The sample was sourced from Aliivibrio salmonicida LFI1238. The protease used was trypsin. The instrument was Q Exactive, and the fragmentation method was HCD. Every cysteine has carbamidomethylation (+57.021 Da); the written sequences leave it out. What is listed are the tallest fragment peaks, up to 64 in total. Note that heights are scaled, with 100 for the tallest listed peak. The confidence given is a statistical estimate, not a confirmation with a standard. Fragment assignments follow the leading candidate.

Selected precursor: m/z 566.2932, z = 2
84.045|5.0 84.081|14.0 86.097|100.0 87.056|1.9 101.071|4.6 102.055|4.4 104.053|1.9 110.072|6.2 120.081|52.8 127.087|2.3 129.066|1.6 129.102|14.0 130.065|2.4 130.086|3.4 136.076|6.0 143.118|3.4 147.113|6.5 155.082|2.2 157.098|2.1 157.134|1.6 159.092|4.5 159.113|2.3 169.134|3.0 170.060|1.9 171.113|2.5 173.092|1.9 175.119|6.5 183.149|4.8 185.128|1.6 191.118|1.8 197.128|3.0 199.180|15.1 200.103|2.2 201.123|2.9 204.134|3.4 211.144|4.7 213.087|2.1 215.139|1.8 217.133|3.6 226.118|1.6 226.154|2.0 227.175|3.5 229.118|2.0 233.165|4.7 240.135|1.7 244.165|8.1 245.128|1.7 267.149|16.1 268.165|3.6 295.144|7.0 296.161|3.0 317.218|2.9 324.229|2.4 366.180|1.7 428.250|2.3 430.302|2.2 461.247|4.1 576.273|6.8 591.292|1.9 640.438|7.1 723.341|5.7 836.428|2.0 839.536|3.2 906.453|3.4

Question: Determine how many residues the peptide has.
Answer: Residue count: 10.

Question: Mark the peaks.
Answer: a1 (84.05); imm L/I (86.10); imm N (87.06); imm Q (101.07); imm F (120.08); a2 (155.08); internal AI-CO (157.13); internal TA (173.09); y1 (175.12); internal AI (185.13); internal IL-CO (199.18); internal IL (227.18); a3 (268.17); b3 (296.16); y4 (461.25); y5 (576.27); y6 (723.34); y7 (836.43)

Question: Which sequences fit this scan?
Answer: [Gln->pyro-Glu]-QAILFDNTAR (high, 99%)

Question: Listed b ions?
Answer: b3.